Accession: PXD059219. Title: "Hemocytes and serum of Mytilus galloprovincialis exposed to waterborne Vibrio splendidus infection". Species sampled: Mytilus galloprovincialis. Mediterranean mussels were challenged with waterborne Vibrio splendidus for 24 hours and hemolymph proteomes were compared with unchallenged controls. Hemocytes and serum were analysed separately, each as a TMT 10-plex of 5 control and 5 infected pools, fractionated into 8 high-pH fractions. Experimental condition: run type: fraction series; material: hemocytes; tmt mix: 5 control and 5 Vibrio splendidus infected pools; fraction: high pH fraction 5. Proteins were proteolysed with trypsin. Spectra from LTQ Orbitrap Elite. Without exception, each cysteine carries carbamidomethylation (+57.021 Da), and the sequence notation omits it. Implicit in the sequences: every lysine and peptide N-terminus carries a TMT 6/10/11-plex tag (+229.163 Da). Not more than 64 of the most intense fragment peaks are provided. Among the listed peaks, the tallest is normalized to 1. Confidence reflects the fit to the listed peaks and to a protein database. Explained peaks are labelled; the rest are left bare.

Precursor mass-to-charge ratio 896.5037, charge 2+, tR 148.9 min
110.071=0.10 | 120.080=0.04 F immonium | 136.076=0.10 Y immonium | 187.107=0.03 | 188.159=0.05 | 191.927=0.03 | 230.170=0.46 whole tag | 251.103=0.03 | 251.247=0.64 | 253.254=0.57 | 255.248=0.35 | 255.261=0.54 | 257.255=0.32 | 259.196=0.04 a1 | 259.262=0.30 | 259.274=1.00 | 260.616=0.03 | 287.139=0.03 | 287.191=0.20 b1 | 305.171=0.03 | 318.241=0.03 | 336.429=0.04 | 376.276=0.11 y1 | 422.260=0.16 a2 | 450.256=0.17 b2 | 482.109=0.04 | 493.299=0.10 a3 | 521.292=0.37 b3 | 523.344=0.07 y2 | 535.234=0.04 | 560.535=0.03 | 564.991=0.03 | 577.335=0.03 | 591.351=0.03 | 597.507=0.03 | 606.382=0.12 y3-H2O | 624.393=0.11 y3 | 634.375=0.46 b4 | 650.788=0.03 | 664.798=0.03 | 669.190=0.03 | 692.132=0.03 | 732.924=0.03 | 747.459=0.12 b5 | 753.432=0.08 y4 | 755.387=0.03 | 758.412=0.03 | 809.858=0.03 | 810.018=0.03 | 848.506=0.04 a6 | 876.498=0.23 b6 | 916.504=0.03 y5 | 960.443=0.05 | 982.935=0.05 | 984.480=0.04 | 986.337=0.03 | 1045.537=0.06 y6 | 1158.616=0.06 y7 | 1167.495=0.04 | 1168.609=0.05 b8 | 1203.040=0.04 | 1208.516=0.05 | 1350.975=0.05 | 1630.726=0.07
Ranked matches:
- GYALIEYETFK (99%)
PTMs: only the fixed ones
Chemical formula: C80[13C]8H132N14[15N]2O23
Calculated mass: 1790.9860 Da
Mass error: +3.8 ppm
Intensity explained: 39%
Cleavages seen: 10 of 10
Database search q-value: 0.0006
Source protein: RNA-binding protein 8A (MGAL_10B084074, A0A8B6DT66)
Protein positions: 116-126
Neutral mass: 1790.993 Da
Residues whose order the peaks leave open: none